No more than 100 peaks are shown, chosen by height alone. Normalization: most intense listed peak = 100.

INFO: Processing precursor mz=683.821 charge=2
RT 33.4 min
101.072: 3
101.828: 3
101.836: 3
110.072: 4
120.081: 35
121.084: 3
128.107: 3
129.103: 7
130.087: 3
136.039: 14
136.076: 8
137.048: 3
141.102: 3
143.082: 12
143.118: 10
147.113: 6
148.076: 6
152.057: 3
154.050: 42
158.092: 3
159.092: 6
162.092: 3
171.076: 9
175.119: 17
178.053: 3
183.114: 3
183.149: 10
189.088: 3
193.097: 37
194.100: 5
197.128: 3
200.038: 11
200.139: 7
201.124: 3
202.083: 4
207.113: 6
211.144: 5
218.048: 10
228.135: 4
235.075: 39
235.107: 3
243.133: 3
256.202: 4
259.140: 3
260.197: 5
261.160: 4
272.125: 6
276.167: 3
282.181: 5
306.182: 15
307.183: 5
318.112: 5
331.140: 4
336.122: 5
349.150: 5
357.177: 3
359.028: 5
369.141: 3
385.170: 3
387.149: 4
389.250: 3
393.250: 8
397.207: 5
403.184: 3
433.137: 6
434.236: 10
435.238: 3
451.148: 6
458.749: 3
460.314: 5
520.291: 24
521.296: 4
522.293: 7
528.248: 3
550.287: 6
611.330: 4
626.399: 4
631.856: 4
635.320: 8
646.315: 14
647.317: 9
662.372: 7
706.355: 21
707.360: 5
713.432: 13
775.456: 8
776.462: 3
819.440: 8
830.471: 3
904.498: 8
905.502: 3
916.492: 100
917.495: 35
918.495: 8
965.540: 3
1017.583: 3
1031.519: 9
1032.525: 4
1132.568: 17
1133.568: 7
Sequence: SM[Oxidation]TDPIADMLTR
Confidence: 0.99
Elemental formula: C55H95N15O21S2; Monoisotopic mass: 1365.6268 Da; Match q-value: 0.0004
Matched peaks: 158.092 (y1-NH3); 171.076 (b2-CH4SO); 175.119 (y1); 235.075 (b2); 259.140 (y2-NH3); 272.125 (b3-CH4SO); 276.167 (y2); 282.181 (PIA internal); 318.112 (b3-H2O); 336.122 (b3); 387.149 (b4-CH4SO); 389.250 (y3); 397.207 (DPIA internal); 433.137 (b4-H2O); 451.148 (b4); 458.749 (y8^2); 520.291 (y4); 521.296 (y4 iso1); 528.248 (PIADM internal); 635.320 (y5); 706.355 (y6); 707.360 (y6 iso1); 819.440 (y7); 916.492 (y8); 917.495 (y8 iso1); 918.495 (y8 iso2); 1031.519 (y9); 1032.525 (y9 iso1); 1132.568 (y10); 1133.568 (y10 iso1)
Probable second peptide in the scan: FSNLELSDSIIK/2 at m/z 683.37, with 147.113 (y1); 235.107 (b2); 260.197 (y2); 349.150 (b3); 460.314 (y4); 662.372 (y6); 775.456 (y7); 904.498 (y8); 1017.583 (y9)

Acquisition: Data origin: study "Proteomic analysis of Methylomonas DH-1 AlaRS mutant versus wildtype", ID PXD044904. Species sampled: Methylomonas sp. Recorded for this sample: strain: DH-1; material: cells; medium: nitrate mineral salts medium with 20% methane. Enzymatic digestion was performed using trypsin. Instrument: Q Exactive Plus; fragmentation: HCD.